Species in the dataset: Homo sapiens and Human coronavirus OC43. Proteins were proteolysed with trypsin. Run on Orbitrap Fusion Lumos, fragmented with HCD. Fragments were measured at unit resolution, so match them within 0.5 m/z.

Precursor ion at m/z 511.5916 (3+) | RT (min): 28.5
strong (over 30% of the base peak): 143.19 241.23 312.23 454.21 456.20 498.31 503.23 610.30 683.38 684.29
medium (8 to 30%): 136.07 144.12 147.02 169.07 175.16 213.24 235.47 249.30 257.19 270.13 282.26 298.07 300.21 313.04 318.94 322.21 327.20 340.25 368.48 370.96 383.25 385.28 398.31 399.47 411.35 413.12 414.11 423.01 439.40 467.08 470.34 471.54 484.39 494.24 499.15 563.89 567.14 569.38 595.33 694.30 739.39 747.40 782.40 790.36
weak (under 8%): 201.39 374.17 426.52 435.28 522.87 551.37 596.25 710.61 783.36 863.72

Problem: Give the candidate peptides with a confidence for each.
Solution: LREVPGDGNC[Carbamidomethyl]LFR
Match confidence: near certain

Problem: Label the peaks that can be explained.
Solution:
175.16: y1
270.13: b2
322.21: y2
413.12: b8 2+
435.28: y3
498.31: b4
499.15: b4 13C
595.33: y4 or b5
710.61: y12 2+